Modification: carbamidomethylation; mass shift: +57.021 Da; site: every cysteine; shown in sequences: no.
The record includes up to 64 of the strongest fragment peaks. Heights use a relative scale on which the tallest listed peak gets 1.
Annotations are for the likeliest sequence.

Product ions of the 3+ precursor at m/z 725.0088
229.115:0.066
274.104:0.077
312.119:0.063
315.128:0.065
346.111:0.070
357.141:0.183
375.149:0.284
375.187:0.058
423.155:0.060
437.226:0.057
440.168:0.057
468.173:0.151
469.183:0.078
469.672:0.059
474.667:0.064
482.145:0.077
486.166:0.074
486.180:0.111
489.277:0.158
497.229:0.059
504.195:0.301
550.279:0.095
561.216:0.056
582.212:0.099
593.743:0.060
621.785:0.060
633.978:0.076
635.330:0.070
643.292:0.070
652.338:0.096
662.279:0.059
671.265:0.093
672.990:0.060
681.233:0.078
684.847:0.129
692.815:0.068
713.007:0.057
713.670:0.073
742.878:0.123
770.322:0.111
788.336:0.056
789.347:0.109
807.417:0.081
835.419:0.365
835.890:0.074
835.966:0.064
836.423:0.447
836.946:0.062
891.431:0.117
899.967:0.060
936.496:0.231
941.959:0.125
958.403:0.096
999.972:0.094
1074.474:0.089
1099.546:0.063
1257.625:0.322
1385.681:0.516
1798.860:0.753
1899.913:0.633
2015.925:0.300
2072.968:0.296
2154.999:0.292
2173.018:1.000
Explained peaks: y4 = 489.277, y5 +Y = 652.338, y8 +GLN = 936.496, y9 +Y = 1099.546, y9(2+) = 550.279, y11 +GT = 1257.625, y12 +Q = 1385.681, y13(2+) +V = 742.878, y16(2+) +GGA = 835.419, y17 +E = 1798.860, y18 +T = 1899.913, y18(3+) = 633.978, b3 +TGD = 274.104, b4 +T = 375.149, b5 +E = 504.195, b6 +G = 561.216, b9 +GAV = 788.336, b12 +QGT = 1074.474, b20(2+) = 999.972, y6-NH3(2+) = 375.187, y17-NH3(2+) = 891.431, y18-NH3(2+) = 941.959, b4-H2O = 357.141, b5-H2O = 486.180, b8-H2O = 671.265, b9-H2O = 770.322, prec = 2173.018, internal EGGA = 315.128
Assignment: TGDTEGGAVQGTYGLNYGEKR [0.99]
PTMs: none
Intensity explained: 63%
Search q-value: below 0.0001

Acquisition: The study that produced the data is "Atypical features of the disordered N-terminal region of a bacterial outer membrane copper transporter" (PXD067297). organism=Caulobacter vibrioides NA1000. Conditions of this sample: strain: NA1000; medium: PYE. The digest was prepared with trypsin. Mass spectrometer: timsTOF Pro.